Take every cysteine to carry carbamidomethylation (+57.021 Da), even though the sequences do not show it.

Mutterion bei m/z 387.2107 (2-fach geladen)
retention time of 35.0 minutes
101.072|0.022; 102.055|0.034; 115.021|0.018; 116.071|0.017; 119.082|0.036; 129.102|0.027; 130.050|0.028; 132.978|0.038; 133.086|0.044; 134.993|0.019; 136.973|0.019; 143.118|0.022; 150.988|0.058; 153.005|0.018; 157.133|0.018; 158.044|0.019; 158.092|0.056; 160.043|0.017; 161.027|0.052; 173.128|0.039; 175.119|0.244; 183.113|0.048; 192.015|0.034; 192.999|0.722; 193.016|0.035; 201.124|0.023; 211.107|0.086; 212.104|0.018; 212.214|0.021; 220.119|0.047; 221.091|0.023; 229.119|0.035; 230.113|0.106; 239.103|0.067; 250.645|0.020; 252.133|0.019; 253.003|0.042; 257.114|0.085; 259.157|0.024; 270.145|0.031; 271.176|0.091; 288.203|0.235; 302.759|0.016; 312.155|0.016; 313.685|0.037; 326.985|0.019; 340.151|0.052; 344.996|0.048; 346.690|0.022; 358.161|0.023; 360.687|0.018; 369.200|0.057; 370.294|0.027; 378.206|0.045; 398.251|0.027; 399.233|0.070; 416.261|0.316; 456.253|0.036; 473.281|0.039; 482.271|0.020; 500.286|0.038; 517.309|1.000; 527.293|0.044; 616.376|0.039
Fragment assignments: 175.12 = y1, 288.20 = y2, 416.26 = y4, 517.31 = y5, 259.16 = y5 2+, 616.38 = y6, 158.04 = b1, 257.11 = b2, 358.16 = b3, 158.09 = y1-NH3, 271.18 = y2-NH3, 398.25 = y4-H2O, 399.23 = y4-NH3, 500.29 = y5-NH3, 250.65 = y5-NH3 2+, 239.10 = b2-H2O, 340.15 = b3-H2O, 130.05 = a1, 229.12 = a2, 378.21 = precursor-H2O 2+, 173.13 = int(VT-CO), 183.11 = int(VT-H2O), 201.12 = int(VT), 212.10 = int(TGA-H2O), 230.11 = int(TGA), 102.06 = immonium E
Best candidate: [+27.9949]-EVTGALR - probable
PTMs: formylation on the N-terminus
Chemical formula: C32H56N10O12
Theoretical neutral mass: 772.4079 Da
Mass error: -1.4 ppm
Explained intensity: 60%
Backbone bonds with an ion: 5 of 6
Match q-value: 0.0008
Neutral mass: 772.407 Da
Stretches of unproven order: G4-A5

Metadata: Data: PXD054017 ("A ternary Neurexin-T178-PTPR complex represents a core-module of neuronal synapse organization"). The study covers Mus musculus and Rattus norvegicus. The peptides come from proteins digested with trypsin.